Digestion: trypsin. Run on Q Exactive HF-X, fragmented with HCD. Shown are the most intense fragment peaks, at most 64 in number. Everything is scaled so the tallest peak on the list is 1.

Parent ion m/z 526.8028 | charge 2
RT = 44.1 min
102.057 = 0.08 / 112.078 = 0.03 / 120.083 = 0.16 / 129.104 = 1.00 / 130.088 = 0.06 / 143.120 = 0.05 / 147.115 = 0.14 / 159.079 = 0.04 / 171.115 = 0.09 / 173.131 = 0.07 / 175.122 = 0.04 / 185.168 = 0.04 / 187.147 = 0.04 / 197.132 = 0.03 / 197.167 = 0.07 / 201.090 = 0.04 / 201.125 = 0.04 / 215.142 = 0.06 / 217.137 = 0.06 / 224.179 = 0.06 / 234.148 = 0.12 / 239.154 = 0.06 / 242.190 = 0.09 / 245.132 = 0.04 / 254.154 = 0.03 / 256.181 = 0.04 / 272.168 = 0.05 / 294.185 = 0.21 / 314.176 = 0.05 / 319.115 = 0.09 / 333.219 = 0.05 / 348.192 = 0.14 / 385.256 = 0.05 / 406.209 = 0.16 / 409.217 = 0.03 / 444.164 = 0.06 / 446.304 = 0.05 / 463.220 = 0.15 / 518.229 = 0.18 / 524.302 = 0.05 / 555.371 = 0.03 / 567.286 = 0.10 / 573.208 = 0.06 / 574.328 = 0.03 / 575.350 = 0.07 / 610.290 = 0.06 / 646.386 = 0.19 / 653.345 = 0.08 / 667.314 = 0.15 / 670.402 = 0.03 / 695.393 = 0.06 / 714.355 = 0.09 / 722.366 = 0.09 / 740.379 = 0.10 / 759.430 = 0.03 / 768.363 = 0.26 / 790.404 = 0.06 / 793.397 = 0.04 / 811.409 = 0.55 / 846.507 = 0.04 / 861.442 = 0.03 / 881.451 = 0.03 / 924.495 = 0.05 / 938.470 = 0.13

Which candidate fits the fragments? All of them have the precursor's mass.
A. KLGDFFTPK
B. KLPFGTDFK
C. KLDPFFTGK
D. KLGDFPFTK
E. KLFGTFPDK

Answer: B (KLPFGTDFK). Matched b and y fragment ions: 5 for A, 8 for B, 5 for C, 5 for D and 5 for E.

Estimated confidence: confident, 99%
Labelled peaks: 120.08: imm F | 129.10: y1-H2O+ | 130.09: y1-NH3+ | 147.12: y1+ | 224.18: b2-H2O+ | 242.19: b2+ | 294.19: y2+ | 406.21: y7++ | 409.22: y3+ | 518.23: PFGTD internal | 567.29: y5+ | 714.36: y6+ | 793.40: y7-H2O+ | 811.41: y7+ | 924.50: y8+